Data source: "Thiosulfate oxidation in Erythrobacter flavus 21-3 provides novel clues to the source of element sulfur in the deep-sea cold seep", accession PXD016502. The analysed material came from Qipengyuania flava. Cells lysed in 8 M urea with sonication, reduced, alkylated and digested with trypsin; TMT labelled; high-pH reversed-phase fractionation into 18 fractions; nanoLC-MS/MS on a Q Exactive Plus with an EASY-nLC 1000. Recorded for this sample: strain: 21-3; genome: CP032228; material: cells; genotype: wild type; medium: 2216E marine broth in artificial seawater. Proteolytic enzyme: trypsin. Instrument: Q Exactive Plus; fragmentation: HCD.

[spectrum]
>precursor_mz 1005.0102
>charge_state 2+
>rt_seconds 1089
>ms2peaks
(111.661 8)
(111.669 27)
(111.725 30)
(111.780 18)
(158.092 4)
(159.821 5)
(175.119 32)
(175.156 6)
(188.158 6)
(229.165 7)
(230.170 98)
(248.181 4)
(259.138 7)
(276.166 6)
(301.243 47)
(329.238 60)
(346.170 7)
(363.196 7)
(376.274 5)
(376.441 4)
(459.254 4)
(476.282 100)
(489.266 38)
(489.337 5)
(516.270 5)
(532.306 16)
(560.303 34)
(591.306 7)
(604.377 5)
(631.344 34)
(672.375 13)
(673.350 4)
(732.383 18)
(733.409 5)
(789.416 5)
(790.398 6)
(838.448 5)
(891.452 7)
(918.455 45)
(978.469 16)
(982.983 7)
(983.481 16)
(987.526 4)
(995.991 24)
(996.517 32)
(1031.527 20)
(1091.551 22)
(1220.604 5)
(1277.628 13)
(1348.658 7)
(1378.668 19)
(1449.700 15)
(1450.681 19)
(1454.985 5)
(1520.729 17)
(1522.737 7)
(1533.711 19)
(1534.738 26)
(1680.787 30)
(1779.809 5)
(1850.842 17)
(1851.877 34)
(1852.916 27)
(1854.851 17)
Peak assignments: 175.119 -> y1, 276.166 -> y2, 363.196 -> y3, 476.282 -> y4, 591.306 -> y5, 790.398 -> y7, 891.452 -> y8, 978.469 -> y9, 1091.551 -> y10, 1220.604 -> y11, 1277.628 -> y12, 1378.668 -> y13, 1449.700 -> y14, 1520.729 -> y15, 1680.787 -> y16, 329.238 -> b1, 489.266 -> b2, 560.303 -> b3, 631.344 -> b4, 732.383 -> b5, 789.416 -> b6, 918.455 -> b7, 1031.527 -> b8, 1533.711 -> b13, 158.092 -> y1-NH3, 259.138 -> y2-NH3, 346.170 -> y3-NH3, 459.254 -> y4-NH3, 301.243 -> a1, 532.306 -> a3, 995.991 -> parent-H2O++, 996.517 -> parent-NH3++, 230.170 -> intact tag
Putative peptide: (tmt)-VC(cam)AATGELSTQADLSTR (confident)
Mods: a TMT 6/10/11-plex tag on the N-terminus and carbamidomethylation on C2; Elemental formula: C79[13C]4H142N23[15N]O31S; Calculated mass: 2008.0098 Da; Precursor error: -2.0 ppm; Intensity explained: 70%; Cleavages seen: 15 of 16; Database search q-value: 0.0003; From protein: Phosphogluconate dehydratase (edd, A0A5P6NAA8); Taxon: Qipengyuania flava; Order taken from the database: Q11-A12